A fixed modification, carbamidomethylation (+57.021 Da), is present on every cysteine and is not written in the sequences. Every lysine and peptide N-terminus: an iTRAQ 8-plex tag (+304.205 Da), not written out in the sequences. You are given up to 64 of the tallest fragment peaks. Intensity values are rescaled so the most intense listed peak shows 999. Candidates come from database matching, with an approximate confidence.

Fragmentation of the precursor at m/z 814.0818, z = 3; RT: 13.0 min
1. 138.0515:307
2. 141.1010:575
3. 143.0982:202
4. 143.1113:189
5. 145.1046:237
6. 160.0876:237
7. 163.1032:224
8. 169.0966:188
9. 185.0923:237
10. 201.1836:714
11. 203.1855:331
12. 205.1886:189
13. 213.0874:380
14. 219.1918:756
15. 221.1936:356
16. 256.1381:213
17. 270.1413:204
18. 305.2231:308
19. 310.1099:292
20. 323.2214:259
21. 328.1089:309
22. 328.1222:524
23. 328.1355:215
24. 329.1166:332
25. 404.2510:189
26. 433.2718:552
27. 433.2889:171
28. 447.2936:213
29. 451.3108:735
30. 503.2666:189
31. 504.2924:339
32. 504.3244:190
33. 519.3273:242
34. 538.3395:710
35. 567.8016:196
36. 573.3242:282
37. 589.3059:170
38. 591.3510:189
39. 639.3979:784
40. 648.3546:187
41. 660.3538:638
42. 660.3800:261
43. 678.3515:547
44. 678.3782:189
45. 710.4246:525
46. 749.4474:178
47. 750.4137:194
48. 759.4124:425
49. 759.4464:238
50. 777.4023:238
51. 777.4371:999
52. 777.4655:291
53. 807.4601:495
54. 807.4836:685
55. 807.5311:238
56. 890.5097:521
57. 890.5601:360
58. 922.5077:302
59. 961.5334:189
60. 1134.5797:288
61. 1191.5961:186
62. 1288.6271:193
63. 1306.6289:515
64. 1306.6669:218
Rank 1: QASSVLADDDPDDPATSK (prob. 99%)
Mods: only the fixed ones
Molecular formula: C88[13C]14H166N26[15N]2O40
Theoretical neutral mass: 2439.2227 Da
Precursor mass error: +0.4 ppm
Intensity explained: 44%
Bond coverage: 13 of 17
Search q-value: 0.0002
Matched peaks: 270.1413 (internal PAT), 328.1089 (internal DDP), 404.2510 (y5++), 433.2718 (b1+), 451.3108 (y1+), 538.3395 (y2+), 567.8016 (y8++), 573.3242 (b3-H2O+), 591.3510 (b3+), 639.3979 (y3+), 660.3538 (b4-H2O+), 678.3782 (b4+), 710.4246 (y4+), 759.4124 (b5-H2O+), 777.4371 (b5+), 807.4836 (y5+), 890.5097 (b6+), 922.5077 (y6+), 1134.5797 (y8+), 1191.5961 (b9+), 1288.6271 (b10-H2O+), 1306.6289 (b10+)

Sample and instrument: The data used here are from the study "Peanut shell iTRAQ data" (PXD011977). Sample species: Arachis hypogaea. The sample: run type: fraction series; material: shell; extract: high-pH reversed-phase peptide fraction; itraq channels: mixed treatment conditions. Cleavage enzyme: trypsin. The mass spectrometer was TripleTOF 5600.